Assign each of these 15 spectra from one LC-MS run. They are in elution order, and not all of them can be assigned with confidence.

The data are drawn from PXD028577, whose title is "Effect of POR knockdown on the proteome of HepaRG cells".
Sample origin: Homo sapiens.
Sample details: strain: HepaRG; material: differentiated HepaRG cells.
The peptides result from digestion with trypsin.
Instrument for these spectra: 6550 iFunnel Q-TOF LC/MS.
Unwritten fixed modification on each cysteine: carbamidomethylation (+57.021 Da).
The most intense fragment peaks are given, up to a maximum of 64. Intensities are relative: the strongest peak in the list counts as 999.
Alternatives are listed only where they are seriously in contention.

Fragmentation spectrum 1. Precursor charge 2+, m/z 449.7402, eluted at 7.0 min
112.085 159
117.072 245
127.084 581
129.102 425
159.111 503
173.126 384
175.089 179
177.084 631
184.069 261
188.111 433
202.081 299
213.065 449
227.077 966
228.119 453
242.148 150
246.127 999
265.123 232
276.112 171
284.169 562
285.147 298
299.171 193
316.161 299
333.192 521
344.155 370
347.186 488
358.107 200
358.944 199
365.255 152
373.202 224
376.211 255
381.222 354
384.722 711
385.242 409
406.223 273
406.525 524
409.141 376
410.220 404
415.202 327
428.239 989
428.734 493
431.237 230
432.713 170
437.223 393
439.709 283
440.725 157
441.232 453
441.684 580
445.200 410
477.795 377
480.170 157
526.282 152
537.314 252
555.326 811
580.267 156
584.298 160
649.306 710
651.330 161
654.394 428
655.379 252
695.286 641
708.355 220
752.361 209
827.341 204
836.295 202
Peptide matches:
#1 [Carbamyl]-SNVTAVHK (prob. 0.90)
Modified residues: carbamylation on the N-terminus
Calculated monoisotopic mass: 897.4668 Da
Matched intensity: 26%
Bonds covered: 6 of 7
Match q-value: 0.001
From protein: Isocitrate dehydrogenase [NAD] subunit alpha, mitochondrial (IDH3A, P50213)
Residues whose order the peaks leave open: A5-V6
Peak annotations: y1-H2O at 129.10, b2-H2O at 227.08, y2 at 284.17, a3 at 316.16, b3 at 344.16, y7-NH3++ at 376.21, y7++ at 384.72, precursor-NH3++ at 441.23, b4 at 445.20, y5-H2O at 537.31, y5 at 555.33, y6 at 654.39, b7 at 752.36

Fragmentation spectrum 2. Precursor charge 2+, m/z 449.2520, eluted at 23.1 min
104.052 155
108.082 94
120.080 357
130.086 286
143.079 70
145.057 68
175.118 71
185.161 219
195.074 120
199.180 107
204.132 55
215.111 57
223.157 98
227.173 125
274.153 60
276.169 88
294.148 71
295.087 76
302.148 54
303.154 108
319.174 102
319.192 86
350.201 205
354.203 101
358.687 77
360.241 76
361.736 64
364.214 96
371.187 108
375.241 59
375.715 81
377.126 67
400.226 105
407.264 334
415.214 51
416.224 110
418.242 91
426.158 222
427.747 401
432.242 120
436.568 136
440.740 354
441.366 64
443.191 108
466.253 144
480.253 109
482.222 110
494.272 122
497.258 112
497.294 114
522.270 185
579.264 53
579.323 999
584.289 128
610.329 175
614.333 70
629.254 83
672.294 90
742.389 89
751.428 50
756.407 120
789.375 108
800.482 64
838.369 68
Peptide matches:
#1 [Carbamyl]-FKVASFR (prob. 0.50)
#2 FK[Carbamyl]VASFR (prob. 0.35)
#3 something else (prob. 0.15)
From protein: Phosphatidylethanolamine-binding protein 1 (PEBP1, P30086)
Peak annotations (best match): F immonium at 120.08, y1 at 175.12, b2-NH3 at 302.15, b2 at 319.17, b3 at 418.24, y4 at 480.25, y5 at 579.32

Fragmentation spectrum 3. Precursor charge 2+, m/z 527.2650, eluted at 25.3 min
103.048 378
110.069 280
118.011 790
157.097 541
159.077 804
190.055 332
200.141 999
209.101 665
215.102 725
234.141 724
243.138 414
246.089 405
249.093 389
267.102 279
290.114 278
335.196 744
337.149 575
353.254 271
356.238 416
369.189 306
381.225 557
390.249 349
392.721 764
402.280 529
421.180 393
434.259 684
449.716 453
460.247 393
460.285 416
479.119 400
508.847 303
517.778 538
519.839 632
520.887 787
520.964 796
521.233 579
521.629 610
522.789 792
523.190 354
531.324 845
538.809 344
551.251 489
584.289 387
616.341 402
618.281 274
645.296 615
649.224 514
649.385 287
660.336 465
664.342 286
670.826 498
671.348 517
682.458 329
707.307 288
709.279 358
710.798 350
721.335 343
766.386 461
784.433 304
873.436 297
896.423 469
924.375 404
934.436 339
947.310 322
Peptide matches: none found

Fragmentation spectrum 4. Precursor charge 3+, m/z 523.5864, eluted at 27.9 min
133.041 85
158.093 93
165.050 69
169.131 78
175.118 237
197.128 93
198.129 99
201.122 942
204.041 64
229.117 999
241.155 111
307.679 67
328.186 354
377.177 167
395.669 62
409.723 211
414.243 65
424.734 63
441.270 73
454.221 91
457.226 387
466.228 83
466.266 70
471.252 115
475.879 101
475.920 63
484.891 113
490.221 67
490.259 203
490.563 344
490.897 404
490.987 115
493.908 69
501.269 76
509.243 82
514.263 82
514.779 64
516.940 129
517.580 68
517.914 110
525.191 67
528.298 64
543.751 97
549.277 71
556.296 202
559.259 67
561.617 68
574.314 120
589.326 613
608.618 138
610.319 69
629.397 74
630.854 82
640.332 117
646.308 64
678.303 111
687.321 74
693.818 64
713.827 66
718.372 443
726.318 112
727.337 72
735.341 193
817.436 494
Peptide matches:
#1 VPTANVSVVDLTCR with a potassium ion in place of a proton (+37.956 Da) (unlocalised) (prob. 0.35)
#2 something else (prob. 0.65)
Peak annotations: C(cam) immonium at 133.04, y1-NH3 at 158.09, a2 at 169.13, y1 at 175.12, b2 at 197.13, b5-NH3 at 466.23, y13+++ at 490.56, y13+++ isotope at 490.90, precursor-H2O+++ at 517.58, precursor-NH3+++ at 517.91, y9++ at 543.75, y4 at 549.28, y12-NH3++ at 678.30, y13++ at 735.34

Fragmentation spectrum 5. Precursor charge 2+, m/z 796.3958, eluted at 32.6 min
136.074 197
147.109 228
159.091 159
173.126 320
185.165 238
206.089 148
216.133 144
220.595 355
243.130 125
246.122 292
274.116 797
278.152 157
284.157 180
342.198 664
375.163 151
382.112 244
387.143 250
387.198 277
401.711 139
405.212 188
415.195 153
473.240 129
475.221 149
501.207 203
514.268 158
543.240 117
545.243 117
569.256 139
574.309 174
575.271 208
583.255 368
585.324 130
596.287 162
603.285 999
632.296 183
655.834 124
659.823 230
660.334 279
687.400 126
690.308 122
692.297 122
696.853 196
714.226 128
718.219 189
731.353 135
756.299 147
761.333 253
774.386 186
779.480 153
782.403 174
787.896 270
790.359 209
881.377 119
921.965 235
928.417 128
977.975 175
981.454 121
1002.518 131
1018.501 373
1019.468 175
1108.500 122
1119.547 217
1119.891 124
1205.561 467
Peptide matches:
#1 VLEMTSEDLENALK (prob. 0.99)
Modified residues: none
Calculated monoisotopic mass: 1590.7811 Da
Matched intensity: 19%
Bonds covered: 8 of 13
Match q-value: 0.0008
Residues whose order the peaks leave open: V1-L2, S6-E7, E10-L13
Peak annotations: y1 at 147.11, a2 at 185.17, b3 at 342.20, y7++ at 401.71, b4 at 473.24, y5 at 574.31, y6 at 687.40, y12++ at 690.31, b7 at 790.36, y9 at 1018.50, y10 at 1119.55

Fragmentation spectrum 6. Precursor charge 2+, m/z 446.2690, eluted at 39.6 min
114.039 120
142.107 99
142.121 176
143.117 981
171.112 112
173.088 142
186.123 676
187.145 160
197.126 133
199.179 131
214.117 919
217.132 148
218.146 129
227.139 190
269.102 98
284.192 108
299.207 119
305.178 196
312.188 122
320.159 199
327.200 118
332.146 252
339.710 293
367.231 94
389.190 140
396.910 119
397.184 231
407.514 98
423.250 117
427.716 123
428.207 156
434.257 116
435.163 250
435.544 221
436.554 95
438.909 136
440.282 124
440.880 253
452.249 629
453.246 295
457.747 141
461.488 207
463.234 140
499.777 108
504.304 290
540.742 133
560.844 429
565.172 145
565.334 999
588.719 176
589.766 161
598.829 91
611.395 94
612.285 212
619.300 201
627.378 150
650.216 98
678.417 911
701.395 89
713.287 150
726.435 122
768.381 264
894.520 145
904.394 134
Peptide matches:
#1 [Carbamyl]-GILLFGTK (prob. 0.80)
#2 something else (prob. 0.20)
Peak annotations: a2 at 186.12, b2 at 214.12, a3 at 299.21, y3 at 305.18, b3 at 327.20, y6++ at 339.71, b4 at 440.28, y4 at 452.25, y5 at 565.33, y6 at 678.42

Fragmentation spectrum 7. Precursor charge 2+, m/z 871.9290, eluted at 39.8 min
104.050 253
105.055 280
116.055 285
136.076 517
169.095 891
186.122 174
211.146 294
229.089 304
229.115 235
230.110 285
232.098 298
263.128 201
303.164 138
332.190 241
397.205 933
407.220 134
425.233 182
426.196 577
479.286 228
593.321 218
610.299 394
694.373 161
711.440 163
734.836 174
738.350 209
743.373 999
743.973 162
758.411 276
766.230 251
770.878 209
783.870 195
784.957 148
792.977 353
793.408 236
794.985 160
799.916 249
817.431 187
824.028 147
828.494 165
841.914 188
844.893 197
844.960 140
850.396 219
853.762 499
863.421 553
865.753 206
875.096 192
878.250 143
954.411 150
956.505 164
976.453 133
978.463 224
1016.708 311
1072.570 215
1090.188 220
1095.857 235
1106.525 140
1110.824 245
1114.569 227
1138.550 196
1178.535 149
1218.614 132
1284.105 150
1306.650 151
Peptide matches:
#1 [Carbamyl]-DVPAVEITHTFWER (prob. 0.30)
#2 something else (prob. 0.70)
Peak annotations: a2 at 230.11, b4 at 426.20, y5 at 738.35, y12++ at 743.37, precursor-NH3++ at 863.42, y7 at 976.45, b10 at 1106.53

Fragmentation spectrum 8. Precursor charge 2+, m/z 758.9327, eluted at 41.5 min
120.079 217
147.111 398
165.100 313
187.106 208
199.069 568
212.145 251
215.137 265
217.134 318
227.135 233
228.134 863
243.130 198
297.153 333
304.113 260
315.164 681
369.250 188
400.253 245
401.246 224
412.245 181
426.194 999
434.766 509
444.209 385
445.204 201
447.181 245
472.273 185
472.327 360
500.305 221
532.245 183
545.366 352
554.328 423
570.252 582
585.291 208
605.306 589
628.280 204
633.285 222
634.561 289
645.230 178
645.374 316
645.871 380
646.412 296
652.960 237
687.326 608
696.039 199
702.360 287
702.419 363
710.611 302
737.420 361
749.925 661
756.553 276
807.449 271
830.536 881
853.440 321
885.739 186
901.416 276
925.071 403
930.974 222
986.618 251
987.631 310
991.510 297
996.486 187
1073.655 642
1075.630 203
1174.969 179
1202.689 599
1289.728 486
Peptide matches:
#1 [Carbamyl]-AISESGVALTSVLVK (prob. 0.90)
Modified residues: carbamylation on the N-terminus
Calculated monoisotopic mass: 1515.8508 Da
Matched intensity: 48%
Bonds covered: 8 of 14
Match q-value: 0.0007
Residues whose order the peaks leave open: A1-I2, G6-V7, A8-L9, S11-V14
Peak annotations: y1 at 147.11, internal SV at 187.11, internal LT at 215.14, b2 at 228.13, b3-H2O at 297.15, internal SES at 304.11, b3 at 315.16, b4-H2O at 426.19, b4 at 444.21, y5 at 545.37, b6-H2O at 570.25, y13++ at 645.37, y13++ isotope at 645.87, y6 at 646.41, b7 at 687.33, precursor-H2O++ at 749.93, y8 at 830.54, b9-H2O at 853.44, y10 at 986.62, y11 at 1073.66, y12 at 1202.69, y13 at 1289.73

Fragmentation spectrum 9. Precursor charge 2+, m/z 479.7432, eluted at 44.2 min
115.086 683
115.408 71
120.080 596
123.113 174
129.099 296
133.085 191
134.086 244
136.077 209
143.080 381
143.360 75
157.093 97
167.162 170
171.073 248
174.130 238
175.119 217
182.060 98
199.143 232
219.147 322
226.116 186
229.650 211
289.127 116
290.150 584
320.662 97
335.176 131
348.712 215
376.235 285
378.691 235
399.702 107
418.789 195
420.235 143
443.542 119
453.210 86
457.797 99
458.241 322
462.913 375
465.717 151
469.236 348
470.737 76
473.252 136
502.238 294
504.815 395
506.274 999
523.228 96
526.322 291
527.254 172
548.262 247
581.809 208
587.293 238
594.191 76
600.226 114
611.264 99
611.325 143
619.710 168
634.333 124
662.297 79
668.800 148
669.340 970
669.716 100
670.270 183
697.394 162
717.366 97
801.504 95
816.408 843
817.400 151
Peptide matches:
#1 [Carbamyl]-VFYSLMR (prob. 0.80)
#2 something else (prob. 0.20)
Peak annotations: a1 at 115.09, F immonium at 120.08, Y immonium at 136.08, b1 at 143.08, y1 at 175.12, y2-NH3 at 289.13, b2 at 290.15, y5++ at 335.18, y6-H2O++ at 399.70, b3 at 453.21, precursor-H2O++ at 470.74, y4 at 506.27, y5 at 669.34, y6 at 816.41

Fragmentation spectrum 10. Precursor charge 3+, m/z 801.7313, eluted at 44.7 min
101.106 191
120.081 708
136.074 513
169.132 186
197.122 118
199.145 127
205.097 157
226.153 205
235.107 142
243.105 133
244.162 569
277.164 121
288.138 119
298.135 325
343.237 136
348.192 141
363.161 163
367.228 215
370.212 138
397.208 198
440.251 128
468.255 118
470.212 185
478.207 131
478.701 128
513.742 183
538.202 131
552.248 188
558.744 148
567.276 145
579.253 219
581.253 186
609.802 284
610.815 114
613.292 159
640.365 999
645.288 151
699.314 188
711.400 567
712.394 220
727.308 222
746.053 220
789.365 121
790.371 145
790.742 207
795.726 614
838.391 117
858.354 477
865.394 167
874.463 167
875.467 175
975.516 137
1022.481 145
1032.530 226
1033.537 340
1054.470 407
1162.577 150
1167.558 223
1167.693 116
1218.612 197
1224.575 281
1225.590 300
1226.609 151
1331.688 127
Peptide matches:
#1 [Carbamyl]-LNDGHFMPVLGFGTYAPAEVPK (prob. 0.80)
#2 something else (prob. 0.20)
Peak annotations: K immonium at 101.11, F immonium at 120.08, Y immonium at 136.07, internal GF at 205.10, y2-H2O at 226.15, internal YA at 235.11, y2 at 244.16, y3 at 343.24, internal PAEV at 397.21, b8++ at 478.21, y12-H2O++ at 609.80, y6 at 640.37, a6 at 699.31, y7 at 711.40, b6 at 727.31, precursor-H2O+++ at 795.73, b15-NH3++ at 838.39, b7 at 858.35, y8 at 874.46, y8 isotope at 875.47, y9 at 975.52, y10 at 1032.53, b9 at 1054.47, y11-NH3 at 1162.58, b10 at 1167.56, y12-H2O at 1218.61, b11 at 1224.58, y13-H2O at 1331.69

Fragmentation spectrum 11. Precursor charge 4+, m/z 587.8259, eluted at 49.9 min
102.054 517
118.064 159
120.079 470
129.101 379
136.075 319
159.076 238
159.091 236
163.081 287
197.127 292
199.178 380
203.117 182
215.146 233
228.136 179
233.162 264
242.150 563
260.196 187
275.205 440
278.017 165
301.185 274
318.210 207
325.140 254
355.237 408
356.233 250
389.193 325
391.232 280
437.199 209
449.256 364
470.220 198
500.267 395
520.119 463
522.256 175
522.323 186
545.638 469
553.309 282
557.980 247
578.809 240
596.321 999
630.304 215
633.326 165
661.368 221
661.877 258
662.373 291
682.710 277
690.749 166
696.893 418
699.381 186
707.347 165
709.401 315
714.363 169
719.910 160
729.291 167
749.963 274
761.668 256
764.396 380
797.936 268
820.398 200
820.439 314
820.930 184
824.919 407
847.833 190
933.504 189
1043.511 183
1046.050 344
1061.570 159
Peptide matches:
#1 LQLETEIEALKEELLFMK[Carbamyl]K (prob. 0.85)
#2 LQLETEIEALKEELLFMKK[Carbamyl] (prob. 0.05)
Modified residues: carbamylation on K18
Calculated monoisotopic mass: 2347.2709 Da
Matched intensity: 38%
Bonds covered: 10 of 18
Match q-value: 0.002
From protein: Keratin, type I cytoskeletal 18 (KRT18, P05783)
Residues whose order the peaks leave open: L1-Q2, E4-E6, I7-E8, L10-E12, E13-L14, K18-K19
Peak annotations (best match): E immonium at 102.05, F immonium at 120.08, y1-H2O at 129.10, b2 at 242.15, y2-NH3 at 301.19, y2 at 318.21, b3 at 355.24, y3 at 449.26, internal LKEE at 500.27, y13+++ at 545.64, y4 at 596.32, y10++ at 661.37, y11++ at 696.89, b12++ at 699.38, y5 at 709.40, b6 at 714.36, b14++ at 820.44, y7-H2O at 933.50

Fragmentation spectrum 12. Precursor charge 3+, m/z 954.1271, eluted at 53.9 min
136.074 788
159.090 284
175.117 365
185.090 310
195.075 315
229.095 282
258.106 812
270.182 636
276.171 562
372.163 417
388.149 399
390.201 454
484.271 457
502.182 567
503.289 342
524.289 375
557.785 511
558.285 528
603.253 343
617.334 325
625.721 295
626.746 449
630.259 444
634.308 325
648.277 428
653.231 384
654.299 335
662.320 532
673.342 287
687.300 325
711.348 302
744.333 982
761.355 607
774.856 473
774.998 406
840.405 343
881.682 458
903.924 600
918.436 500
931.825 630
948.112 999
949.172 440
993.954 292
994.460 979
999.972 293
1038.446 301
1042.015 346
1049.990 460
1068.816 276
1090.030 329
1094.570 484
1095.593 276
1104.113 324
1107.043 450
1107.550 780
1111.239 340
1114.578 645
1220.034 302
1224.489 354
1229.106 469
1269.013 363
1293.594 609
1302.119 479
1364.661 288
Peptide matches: unknown

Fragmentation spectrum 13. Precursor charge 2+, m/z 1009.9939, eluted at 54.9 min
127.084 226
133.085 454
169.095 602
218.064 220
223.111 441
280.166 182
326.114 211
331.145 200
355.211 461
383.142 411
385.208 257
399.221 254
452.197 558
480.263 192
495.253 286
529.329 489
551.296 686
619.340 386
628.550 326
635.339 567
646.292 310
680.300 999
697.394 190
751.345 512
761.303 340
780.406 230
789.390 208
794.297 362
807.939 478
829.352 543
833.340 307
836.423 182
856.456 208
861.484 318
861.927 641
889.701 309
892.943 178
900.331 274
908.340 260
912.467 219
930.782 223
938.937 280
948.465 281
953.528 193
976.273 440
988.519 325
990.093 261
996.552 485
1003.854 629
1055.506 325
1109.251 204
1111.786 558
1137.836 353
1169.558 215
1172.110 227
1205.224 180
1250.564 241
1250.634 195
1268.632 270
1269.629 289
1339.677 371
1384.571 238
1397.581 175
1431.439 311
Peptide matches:
#1 APPWVPAMGFTLAPSLGCF (prob. 0.90)
Modified residues: only the fixed ones
Calculated monoisotopic mass: 2017.9794 Da
Matched intensity: 22%
Bonds covered: 7 of 18
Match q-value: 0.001
From protein: Translocator protein (TSPO, P30536)
Residues whose order the peaks leave open: A1-P2, P3-V5, P6-M8, G9-L12, P14-L16, C18-F19
Peak annotations: b2 at 169.10, y2 at 326.11, y3 at 383.14, b5 at 551.30, y6 at 680.30, y7 at 751.35, y11 at 1169.56, b12-H2O at 1250.63, b12 at 1268.63, b12 isotope at 1269.63, b13 at 1339.68

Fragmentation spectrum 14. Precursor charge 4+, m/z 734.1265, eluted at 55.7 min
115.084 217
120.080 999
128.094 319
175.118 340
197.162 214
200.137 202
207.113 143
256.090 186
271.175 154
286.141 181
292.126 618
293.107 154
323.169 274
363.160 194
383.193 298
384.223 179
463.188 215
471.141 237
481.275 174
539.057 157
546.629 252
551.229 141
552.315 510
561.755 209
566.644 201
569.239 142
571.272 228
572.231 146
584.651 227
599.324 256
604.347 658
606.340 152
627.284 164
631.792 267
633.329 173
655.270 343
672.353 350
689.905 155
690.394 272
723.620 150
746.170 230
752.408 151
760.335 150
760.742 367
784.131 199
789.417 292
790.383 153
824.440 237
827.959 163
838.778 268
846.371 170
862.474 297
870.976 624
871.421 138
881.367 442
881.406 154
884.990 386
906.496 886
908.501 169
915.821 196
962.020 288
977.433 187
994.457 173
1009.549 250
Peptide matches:
#1 FGSEFSPELQASFQK[Carbamyl]VVTGVANALAHR (prob. 0.85)
#2 something else (prob. 0.15)
Modified residues: carbamylation on K15
Calculated monoisotopic mass: 2932.4832 Da
Matched intensity: 39%
Bonds covered: 13 of 26
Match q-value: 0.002
From protein: Hemoglobin fetal subunit beta (P02081)
Residues whose order the peaks leave open: F1-S3, E4-F5, P7-E8, S12-Q14, G19-V20, A21-H26
Peak annotations: F immonium at 120.08, y1 at 175.12, b3 at 292.13, y12++ at 604.35, b6 at 655.27, y13++ at 689.91, y7 at 752.41, y22+++ at 789.42, y16-NH3++ at 862.47, y16++ at 870.98, b8 at 881.37, y17++ at 906.50, y9 at 908.50, y18-NH3++ at 962.02, b9 at 994.46, y10 at 1009.55

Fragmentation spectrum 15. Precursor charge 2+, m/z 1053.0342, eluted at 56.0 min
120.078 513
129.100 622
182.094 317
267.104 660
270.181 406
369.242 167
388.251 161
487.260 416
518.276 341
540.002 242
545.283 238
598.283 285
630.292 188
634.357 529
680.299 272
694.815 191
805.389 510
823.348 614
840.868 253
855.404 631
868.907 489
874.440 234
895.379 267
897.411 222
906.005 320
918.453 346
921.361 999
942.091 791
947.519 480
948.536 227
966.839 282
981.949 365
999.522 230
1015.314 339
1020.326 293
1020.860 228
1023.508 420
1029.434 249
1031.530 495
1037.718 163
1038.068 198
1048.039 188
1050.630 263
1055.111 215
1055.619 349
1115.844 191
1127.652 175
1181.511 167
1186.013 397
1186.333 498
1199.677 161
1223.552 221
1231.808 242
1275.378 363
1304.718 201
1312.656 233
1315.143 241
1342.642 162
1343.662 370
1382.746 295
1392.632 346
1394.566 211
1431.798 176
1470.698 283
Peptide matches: not identified